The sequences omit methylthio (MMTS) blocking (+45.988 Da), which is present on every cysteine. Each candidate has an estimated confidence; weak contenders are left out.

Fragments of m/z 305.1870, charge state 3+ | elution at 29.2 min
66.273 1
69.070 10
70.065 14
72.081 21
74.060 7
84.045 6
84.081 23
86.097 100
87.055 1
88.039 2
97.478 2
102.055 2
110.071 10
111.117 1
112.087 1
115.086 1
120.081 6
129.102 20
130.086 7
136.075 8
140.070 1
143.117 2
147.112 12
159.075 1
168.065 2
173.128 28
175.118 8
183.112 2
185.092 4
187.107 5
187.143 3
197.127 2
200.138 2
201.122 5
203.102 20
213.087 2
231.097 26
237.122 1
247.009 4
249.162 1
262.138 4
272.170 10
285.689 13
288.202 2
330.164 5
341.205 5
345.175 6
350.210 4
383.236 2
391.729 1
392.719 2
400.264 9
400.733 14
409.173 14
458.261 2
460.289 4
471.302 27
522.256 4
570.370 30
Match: ITEVAKPR [99%]
Mods: none
Theoretical neutral mass: 912.5393 Da
Mass error: -0.1 ppm
Matched intensity: 67%
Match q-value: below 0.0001
Protein match: Mitochondrial inner membrane protein OXA1 (OXA1, P39952)
Position in protein: 327-334
Taxon: Saccharomyces cerevisiae
Precursor neutral mass: 912.539 Da
Fragment assignments:
ion	m/z
y1	175.118
y2	272.170
y3	400.264
y4	471.302
y5	570.370
y5^2+	285.689
y6^2+	350.210
y7^2+	400.733
y3-NH3	383.236
y6-H2O^2+	341.205
y7-H2O^2+	391.729
b2-H2O	197.127
a2	187.143
int AK	200.138
int TE-CO	203.102
int TE-H2O	213.087
int TE	231.097
int TEV	330.164
imm(P)	70.065
imm(V)	72.081
imm(T)	74.060
imm(E-H2O)	84.045
imm(K-NH3)	84.081
imm(L/I)	86.097
imm(E)	102.055
imm(R-NH3)	112.087

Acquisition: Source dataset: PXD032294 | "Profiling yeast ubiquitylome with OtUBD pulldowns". The analysed material came from Saccharomyces cerevisiae. Experimental condition: material: whole cell lysate, affinity pulldown eluate; medium: YPD; time: mid-exponential phase. Protease used: trypsin. Measurements were performed with Q Exactive as the instrument.